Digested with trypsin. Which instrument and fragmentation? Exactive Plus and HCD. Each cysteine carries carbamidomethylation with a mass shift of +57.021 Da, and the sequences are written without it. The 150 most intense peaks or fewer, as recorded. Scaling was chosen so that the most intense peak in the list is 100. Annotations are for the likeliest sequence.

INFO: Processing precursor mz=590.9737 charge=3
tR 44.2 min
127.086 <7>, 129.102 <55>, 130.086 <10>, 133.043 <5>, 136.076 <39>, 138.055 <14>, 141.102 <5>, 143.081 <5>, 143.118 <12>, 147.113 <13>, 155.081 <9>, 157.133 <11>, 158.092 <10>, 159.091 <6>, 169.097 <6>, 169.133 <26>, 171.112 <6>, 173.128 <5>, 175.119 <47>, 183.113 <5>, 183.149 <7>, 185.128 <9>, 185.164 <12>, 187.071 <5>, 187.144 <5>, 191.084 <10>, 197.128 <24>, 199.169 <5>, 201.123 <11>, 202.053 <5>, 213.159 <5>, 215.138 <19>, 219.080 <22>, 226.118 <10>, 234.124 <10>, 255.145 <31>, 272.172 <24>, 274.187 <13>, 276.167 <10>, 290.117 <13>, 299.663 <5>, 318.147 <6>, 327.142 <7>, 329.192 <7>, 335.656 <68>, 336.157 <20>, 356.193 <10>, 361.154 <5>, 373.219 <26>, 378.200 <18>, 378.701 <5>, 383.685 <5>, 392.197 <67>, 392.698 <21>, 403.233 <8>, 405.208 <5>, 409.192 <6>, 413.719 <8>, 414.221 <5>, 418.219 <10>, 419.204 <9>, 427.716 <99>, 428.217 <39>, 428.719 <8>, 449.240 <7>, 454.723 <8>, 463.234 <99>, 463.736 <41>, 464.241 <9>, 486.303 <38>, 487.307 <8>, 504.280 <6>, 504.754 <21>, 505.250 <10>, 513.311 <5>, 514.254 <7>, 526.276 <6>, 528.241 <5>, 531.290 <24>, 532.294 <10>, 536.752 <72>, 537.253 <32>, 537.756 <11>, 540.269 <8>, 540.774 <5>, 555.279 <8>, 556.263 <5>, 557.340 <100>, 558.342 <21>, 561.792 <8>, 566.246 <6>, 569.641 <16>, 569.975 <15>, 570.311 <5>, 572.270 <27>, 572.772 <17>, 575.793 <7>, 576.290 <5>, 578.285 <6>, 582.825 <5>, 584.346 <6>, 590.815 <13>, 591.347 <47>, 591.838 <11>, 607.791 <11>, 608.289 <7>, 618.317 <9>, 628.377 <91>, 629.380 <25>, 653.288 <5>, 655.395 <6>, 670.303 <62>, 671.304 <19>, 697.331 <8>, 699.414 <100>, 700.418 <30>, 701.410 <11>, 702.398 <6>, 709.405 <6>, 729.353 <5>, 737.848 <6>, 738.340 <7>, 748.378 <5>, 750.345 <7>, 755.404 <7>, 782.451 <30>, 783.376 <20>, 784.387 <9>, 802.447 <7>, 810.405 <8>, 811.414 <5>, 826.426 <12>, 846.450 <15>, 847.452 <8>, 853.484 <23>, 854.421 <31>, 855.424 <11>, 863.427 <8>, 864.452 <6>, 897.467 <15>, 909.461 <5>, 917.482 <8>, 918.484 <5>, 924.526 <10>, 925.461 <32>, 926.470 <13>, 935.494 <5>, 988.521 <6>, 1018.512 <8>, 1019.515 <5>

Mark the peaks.
175.119 y1+
272.172 y2+
373.219 y3+
486.303 y4+
557.340 y5+
628.377 y6+
699.414 y7+
846.450 y8+
917.482 y9+
988.521 y10+
755.404 y14++
418.219 b3+
555.279 b4+
670.303 b5+
335.656 b5++
392.197 b6++
854.421 b7+
427.716 b7++
925.461 b8+
463.234 b8++
536.752 b9++
572.270 b10++
607.791 b11++
158.092 y1-NH3+
255.145 y2-NH3+
356.193 y3-NH3+
782.451 y8-CH4SO+
853.484 y9-CH4SO+
924.526 y10-CH4SO+
327.142 b5-NH3++
383.685 b6-NH3++
419.204 b7-NH3++
454.723 b8-NH3++
528.241 b9-NH3++
234.124 a2+
826.426 a7+
897.467 a8+
569.641 prec-CH4SO+++
143.081 int AA
157.133 int LA-CO
185.128 int LA
187.144 int IT-CO
191.084 int AM[Oxidation]-CO
197.128 int IT-H2O
215.138 int IT
219.080 int AM[Oxidation]
290.117 int AAM[Oxidation]
361.154 int AAM[Oxidation]A
409.192 int RHD
556.263 int FRHD
336.157 b5++ isotope
392.698 b6++ isotope
428.217 b7++ isotope
428.719 b7++ 2nd isotope
463.736 b8++ isotope
464.241 b8++ 2nd isotope
487.307 y4+ isotope
537.253 b9++ isotope
537.756 b9++ 2nd isotope
558.342 y5+ isotope
569.975 prec-CH4SO+++ isotope
570.311 prec-CH4SO+++ 2nd isotope
572.772 b10++ isotope
608.289 b11++ isotope
629.380 y6+ isotope
671.304 b5+ isotope
700.418 y7+ isotope
847.452 y8+ isotope
855.424 b7+ isotope
918.484 y9+ isotope
926.470 b8+ isotope

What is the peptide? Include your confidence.
NFRHDLAAM[Oxidation]AAAITPR
Probability: 0.99
Other possibilities: none